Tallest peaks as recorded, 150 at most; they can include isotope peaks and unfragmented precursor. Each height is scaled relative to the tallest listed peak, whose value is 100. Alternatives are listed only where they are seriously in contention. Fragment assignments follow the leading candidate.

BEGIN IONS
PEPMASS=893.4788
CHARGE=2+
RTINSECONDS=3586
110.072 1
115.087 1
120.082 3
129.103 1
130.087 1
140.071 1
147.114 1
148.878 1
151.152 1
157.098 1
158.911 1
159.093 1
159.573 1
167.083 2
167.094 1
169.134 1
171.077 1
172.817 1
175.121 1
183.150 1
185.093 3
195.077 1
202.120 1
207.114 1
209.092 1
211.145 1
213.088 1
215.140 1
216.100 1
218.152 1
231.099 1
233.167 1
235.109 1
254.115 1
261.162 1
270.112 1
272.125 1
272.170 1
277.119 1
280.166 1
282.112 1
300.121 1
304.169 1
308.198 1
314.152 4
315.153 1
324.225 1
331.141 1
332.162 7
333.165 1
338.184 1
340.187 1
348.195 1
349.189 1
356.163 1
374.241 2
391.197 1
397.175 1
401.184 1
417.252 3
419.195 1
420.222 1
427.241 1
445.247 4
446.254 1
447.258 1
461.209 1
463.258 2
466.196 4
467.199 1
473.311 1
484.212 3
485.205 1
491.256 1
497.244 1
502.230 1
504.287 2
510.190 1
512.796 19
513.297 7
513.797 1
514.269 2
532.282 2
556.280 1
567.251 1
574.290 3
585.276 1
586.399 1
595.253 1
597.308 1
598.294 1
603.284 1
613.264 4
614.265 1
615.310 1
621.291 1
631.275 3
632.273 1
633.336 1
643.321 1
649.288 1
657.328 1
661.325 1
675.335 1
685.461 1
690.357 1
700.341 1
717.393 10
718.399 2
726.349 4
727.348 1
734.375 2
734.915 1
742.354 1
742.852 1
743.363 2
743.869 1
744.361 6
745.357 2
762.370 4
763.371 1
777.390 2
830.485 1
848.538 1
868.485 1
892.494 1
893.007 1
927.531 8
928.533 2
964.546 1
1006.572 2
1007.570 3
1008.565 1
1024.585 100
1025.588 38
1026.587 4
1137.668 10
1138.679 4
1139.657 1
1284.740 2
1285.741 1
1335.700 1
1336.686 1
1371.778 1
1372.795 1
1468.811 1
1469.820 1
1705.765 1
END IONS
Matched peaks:
1024.585  y10
1025.588  y10 iso1
512.796  y10^2
717.393  y7
1137.668  y11
927.531  y9
332.162  internal PSF
513.297  y10^2 iso1
744.361  b7-H2O
1026.587  y10 iso2
762.370  b7
314.152  internal PSF-H2O
445.247  internal PSFL
1138.679  y11 iso1
185.093  internal SP
631.275  b6-H2O
120.082  imm(F)
928.533  y9 iso1
167.083  internal SP-H2O
718.399  y7 iso1
1006.572  y10-H2O
1284.740  y12
745.357  b7-H2O iso1
734.375  a7
504.287  y10-NH3^2
649.288  b6
157.098  internal SP-CO
235.109  internal SF
300.121  b3-H2O
1371.778  y13
419.195  internal SPSF
1285.741  y12 iso1
308.198  internal LPP
420.222  y4
830.485  y8
254.115  internal SPS-H2O
207.114  internal SF-CO
513.797  y10^2 iso2
213.088  b2-H2O
333.165  internal PSF iso1
734.915  y14^2
175.121  y1
183.150  internal LP-CO
763.371  b7 iso1
397.175  b4-H2O
632.273  b6-H2O iso1
233.167  internal FL-CO
621.291  a6
211.145  internal LP
315.153  internal PSF-H2O iso1
261.162  internal FL
272.125  internal SPS
231.099  b2
348.195  internal SFL
446.254  internal PSFL iso1
Match: ETSPSFLPPLPSLGTSR (prob. 0.90)
Mods: none
Calculated monoisotopic mass: 1784.9309 Da
Precursor mass error: +6.8 ppm
Bonds covered: 11 of 16

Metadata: This sample is of Homo sapiens origin. Fragmentation technique: HCD.